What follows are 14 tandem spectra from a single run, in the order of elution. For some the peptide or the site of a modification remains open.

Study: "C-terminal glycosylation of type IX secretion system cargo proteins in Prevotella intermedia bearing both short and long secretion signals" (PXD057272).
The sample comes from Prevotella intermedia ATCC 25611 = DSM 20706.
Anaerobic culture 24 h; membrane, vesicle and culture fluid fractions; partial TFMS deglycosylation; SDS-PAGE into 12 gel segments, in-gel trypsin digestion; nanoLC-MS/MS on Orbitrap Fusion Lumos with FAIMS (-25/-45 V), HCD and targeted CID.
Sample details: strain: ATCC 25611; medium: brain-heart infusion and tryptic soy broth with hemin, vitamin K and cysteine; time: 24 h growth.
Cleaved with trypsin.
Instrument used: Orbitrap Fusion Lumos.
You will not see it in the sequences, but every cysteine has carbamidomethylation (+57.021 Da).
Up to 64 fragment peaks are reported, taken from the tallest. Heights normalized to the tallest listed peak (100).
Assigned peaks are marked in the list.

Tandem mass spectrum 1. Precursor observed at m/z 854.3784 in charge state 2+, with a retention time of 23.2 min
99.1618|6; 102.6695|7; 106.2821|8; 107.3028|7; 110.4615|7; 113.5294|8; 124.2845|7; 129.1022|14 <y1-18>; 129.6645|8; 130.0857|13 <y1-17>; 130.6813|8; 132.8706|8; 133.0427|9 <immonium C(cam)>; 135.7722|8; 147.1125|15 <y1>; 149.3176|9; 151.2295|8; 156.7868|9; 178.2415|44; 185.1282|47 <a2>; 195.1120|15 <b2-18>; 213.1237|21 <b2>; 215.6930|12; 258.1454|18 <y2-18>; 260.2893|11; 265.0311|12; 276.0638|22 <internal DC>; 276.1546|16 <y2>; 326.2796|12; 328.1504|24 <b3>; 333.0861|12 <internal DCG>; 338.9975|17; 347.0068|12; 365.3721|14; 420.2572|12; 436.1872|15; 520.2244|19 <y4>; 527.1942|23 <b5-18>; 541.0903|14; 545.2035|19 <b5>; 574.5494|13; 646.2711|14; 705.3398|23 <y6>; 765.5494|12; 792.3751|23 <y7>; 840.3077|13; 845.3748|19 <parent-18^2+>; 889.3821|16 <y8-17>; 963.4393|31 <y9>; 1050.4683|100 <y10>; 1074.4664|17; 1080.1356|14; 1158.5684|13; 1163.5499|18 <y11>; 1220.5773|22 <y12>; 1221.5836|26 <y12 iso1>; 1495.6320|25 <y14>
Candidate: (ac)-GLDCGISGNSGKDEEK (high)

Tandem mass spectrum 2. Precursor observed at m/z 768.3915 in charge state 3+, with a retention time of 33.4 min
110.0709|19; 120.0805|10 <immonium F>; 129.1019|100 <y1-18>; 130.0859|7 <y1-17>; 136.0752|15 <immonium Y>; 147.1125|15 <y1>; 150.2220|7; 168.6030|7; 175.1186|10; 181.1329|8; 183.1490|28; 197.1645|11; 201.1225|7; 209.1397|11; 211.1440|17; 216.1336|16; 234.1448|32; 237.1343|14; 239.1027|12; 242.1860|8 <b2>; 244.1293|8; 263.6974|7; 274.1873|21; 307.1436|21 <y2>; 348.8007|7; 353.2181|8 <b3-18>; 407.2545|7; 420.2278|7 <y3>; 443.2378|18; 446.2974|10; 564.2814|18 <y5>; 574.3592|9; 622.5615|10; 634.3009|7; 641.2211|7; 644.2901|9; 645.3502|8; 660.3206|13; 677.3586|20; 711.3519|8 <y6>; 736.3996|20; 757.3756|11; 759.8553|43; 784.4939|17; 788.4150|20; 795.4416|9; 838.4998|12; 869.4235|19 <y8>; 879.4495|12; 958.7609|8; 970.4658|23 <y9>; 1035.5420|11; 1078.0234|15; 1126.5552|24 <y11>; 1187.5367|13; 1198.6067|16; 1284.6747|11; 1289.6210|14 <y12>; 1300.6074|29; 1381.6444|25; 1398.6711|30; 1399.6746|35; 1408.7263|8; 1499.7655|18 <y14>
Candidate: KIETSDKPIYGVTTGFGSLCK selected as M+2 (high)

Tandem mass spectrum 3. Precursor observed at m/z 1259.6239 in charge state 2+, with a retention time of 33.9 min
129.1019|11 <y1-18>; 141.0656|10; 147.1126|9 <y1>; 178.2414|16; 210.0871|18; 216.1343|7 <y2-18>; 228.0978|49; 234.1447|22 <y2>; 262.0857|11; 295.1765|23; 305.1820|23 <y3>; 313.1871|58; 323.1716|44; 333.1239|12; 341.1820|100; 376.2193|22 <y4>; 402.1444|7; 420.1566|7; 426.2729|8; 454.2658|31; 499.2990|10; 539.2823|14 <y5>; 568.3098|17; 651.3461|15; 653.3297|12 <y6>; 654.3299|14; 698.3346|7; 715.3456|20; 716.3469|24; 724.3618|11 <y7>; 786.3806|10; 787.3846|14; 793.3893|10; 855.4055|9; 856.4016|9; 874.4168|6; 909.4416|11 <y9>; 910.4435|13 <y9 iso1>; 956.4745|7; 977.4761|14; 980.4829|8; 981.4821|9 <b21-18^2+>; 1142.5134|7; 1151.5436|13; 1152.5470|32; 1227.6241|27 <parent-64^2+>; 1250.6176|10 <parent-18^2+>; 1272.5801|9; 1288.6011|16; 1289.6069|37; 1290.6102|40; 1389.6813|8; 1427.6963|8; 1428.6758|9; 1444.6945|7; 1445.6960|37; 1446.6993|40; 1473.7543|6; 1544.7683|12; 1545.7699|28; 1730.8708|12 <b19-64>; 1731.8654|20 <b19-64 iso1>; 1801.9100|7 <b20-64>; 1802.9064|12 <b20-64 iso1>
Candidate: GGSIINM(ox)ASVVGVHGN(deam)VGQANYAASK (very low) / GGSIIN(deam)M(ox)ASVVGVHGNVGQANYAASK (very low) / GGSIINM(ox)ASVVGVHGNVGQANYAASK selected as M+1 (very low)

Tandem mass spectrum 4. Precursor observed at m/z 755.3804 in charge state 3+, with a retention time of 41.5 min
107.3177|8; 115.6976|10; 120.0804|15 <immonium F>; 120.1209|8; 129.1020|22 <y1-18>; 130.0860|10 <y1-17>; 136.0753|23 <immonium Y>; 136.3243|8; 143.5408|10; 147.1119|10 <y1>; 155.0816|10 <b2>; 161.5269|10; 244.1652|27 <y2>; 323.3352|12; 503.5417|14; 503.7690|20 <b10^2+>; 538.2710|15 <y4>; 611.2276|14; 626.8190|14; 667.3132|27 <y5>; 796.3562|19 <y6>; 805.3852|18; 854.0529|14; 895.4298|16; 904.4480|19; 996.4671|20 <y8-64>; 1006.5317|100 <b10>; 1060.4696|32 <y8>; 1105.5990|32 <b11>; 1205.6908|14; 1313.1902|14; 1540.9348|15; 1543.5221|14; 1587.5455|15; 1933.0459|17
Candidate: GPALRPIEGDVVTYEEFM(ox)PK (high)

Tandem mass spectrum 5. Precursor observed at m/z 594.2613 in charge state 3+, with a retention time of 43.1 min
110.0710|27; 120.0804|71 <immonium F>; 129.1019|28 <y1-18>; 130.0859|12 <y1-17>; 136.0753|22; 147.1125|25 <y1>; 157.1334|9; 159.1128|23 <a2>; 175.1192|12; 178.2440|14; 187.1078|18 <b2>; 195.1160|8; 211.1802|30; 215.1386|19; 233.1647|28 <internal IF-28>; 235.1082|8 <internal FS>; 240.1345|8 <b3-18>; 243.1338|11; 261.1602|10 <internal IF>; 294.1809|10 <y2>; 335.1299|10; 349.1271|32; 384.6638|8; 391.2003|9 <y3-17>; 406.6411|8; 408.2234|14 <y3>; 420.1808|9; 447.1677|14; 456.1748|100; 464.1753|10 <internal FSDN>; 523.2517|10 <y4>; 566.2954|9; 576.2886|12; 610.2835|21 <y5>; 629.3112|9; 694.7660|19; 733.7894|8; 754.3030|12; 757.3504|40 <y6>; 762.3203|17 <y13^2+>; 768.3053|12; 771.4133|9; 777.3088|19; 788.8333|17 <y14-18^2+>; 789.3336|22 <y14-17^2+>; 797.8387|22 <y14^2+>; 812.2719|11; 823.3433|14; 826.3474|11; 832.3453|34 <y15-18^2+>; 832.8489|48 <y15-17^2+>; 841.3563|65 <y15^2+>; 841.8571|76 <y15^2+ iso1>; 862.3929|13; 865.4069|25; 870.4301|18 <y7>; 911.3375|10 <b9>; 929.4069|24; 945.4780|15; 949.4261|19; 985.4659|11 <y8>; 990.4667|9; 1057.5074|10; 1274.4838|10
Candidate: VSAGSQEVDIFSDNFK with a calcium ion in place of two protons (+37.947 Da); the site is not settled (high)

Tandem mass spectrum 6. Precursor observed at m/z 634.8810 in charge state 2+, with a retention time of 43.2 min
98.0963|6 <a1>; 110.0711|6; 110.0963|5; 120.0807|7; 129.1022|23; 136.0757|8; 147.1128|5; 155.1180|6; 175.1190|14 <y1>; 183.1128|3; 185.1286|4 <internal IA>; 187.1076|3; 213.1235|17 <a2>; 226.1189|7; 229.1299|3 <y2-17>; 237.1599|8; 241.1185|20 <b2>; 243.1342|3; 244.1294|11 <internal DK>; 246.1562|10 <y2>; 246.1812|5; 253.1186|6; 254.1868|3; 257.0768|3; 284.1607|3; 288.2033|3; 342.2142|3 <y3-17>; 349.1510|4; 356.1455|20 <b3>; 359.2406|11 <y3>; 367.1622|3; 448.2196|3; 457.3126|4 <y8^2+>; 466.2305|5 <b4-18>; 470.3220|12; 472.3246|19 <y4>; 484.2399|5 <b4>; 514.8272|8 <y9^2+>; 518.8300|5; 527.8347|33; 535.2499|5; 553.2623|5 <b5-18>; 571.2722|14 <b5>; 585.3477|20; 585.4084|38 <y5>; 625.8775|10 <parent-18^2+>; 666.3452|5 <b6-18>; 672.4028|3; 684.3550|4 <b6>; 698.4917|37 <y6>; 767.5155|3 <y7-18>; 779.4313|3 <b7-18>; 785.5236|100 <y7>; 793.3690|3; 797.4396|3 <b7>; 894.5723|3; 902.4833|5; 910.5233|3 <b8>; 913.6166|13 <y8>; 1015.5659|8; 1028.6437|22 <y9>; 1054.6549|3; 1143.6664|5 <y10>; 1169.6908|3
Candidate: (+26)-VDDKSILLIAR (moderate)

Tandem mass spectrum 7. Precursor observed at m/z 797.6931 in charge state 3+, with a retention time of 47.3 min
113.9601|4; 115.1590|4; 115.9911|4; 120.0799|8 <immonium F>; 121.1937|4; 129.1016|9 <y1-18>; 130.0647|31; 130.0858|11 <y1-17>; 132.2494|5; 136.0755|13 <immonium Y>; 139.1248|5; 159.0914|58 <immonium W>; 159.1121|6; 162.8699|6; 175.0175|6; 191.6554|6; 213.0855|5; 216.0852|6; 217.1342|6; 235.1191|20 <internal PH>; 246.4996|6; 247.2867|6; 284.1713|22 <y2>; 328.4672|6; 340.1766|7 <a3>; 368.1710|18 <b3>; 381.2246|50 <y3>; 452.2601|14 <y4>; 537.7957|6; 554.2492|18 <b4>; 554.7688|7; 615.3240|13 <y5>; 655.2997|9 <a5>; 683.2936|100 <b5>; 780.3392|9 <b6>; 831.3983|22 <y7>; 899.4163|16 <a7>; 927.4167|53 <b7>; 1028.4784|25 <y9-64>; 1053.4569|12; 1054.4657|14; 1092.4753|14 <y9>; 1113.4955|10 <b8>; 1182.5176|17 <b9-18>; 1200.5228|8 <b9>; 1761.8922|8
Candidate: (+26)-HGFWEPFWSVNM(ox)SEYAPHK (moderate)

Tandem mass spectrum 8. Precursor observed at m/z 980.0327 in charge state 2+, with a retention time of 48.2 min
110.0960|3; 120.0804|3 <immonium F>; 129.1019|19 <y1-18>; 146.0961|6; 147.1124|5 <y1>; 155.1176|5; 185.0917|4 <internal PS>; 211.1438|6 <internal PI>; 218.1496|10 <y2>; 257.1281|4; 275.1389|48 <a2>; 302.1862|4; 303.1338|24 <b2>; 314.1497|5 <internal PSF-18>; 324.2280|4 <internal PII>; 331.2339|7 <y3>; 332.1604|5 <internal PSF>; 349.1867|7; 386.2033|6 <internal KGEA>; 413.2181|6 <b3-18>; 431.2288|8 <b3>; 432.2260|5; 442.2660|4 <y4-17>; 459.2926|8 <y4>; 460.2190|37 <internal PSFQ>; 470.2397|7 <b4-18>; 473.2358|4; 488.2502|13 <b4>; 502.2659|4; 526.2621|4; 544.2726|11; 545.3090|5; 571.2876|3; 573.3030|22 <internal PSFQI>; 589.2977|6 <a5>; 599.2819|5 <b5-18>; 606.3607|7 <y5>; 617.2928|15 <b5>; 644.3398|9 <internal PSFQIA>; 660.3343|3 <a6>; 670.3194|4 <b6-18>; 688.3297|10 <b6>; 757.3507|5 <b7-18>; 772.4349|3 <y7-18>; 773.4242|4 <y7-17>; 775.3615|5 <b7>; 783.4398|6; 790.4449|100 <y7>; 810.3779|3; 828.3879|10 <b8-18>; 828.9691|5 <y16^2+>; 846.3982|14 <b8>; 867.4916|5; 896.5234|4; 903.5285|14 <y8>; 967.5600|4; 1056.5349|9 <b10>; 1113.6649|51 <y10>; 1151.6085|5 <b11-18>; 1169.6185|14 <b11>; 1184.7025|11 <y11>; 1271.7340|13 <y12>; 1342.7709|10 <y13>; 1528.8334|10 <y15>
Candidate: (+26)-EFKGEASAPIIPSFQIAK (high)

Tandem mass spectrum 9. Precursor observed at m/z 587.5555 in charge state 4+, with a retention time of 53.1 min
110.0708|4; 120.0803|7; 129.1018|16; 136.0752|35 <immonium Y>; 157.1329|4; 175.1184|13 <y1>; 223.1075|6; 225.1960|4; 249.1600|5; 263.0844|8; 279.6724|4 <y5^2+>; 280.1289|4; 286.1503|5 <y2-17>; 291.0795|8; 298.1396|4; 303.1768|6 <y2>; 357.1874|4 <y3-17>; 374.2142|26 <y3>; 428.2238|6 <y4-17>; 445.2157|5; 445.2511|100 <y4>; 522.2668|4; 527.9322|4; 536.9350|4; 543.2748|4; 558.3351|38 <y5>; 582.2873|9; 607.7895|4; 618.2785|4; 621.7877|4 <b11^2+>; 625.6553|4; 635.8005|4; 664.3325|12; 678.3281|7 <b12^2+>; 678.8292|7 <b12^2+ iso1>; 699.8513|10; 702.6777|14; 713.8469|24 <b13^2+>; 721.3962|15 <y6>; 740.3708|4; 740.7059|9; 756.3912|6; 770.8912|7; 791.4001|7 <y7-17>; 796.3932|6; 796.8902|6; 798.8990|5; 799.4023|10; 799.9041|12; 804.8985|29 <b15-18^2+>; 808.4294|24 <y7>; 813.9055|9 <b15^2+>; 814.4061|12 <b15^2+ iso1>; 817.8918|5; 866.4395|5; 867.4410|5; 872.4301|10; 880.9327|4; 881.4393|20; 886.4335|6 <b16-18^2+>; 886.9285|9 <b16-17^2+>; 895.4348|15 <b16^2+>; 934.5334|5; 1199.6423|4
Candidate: KLDAINEYGSILALSYIAAQR with a calcium ion in place of two protons (+37.947 Da) (unlocalised) (high)

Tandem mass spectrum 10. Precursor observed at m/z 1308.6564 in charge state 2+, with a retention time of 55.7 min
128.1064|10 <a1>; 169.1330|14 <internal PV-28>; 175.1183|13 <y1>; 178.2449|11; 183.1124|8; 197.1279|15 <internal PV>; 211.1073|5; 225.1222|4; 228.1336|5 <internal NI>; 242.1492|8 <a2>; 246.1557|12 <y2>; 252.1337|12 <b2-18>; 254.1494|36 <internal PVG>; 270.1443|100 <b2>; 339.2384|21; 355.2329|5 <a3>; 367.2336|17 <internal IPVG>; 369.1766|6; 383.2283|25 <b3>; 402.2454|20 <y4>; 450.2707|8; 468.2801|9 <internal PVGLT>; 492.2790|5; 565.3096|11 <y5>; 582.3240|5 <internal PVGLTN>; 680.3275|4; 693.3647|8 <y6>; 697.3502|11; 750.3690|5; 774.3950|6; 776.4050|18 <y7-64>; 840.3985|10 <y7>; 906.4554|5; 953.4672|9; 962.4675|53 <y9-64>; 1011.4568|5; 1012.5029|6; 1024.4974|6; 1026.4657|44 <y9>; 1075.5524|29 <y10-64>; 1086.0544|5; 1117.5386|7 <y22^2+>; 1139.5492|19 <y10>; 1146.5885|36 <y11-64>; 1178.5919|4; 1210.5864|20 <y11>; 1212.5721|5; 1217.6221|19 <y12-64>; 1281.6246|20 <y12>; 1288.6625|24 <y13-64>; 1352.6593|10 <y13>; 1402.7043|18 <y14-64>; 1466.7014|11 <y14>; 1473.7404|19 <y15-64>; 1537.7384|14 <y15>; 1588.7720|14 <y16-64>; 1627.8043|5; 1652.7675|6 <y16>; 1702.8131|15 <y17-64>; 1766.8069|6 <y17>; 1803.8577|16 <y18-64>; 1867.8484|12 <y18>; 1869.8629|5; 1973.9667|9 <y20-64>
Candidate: (ac)-LNIPVGLTNDANAAAIGEM(ox)QYGVAR (moderate)

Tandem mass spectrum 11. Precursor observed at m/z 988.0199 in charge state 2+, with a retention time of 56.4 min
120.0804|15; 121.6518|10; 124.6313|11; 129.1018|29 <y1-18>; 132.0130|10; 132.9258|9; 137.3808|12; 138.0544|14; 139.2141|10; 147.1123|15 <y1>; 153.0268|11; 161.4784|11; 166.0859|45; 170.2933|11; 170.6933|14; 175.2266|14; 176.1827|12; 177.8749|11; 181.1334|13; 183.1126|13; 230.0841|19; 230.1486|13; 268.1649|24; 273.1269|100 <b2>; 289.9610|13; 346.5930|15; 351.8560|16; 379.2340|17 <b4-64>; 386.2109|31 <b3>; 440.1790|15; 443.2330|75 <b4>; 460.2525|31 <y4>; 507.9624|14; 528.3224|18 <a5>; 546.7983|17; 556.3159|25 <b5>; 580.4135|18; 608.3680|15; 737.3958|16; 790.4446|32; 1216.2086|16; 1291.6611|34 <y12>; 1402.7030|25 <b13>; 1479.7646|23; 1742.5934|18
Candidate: (+26)-VM(ox)LGIQGGDVLNYINAQK (low)

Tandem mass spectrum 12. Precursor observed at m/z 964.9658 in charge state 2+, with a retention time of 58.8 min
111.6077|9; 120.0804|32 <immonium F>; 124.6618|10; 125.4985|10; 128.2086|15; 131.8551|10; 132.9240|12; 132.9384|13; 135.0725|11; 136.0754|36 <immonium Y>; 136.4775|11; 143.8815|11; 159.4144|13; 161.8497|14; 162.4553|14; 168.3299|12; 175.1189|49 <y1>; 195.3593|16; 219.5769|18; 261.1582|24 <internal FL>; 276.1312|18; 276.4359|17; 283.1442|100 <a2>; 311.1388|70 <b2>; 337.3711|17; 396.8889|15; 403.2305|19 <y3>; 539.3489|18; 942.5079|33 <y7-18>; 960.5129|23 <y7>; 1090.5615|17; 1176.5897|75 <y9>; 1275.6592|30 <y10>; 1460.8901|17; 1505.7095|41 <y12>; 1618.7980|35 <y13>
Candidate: YFLDDVSEW(ox)ILELDR (moderate)

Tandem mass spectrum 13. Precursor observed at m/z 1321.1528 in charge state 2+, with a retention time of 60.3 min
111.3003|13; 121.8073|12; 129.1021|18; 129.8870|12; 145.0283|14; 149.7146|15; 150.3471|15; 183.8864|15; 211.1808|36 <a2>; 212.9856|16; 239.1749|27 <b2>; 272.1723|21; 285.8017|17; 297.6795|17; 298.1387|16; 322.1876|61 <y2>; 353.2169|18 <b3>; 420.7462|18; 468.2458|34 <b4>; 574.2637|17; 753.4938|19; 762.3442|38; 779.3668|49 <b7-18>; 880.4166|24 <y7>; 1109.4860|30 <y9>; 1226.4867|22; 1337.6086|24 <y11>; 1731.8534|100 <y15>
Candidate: (+26)-VLNDNNTIPVVVLDNDENVTDFR (low)

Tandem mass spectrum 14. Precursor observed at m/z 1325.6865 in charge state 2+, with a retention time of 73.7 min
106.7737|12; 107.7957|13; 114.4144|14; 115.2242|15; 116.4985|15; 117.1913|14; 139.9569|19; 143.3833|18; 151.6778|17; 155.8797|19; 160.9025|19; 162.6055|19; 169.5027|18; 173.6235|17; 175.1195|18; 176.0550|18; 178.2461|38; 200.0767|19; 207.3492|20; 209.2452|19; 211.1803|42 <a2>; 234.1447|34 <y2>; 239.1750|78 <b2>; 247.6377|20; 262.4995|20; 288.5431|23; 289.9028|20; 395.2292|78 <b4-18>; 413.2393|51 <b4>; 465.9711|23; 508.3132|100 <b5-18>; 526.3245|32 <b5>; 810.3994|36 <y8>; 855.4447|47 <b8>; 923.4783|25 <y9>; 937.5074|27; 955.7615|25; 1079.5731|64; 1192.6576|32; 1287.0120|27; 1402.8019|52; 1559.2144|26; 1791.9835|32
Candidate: (+26)-IVSSLVDDVMMPIIGMLTGGVDFSK (low)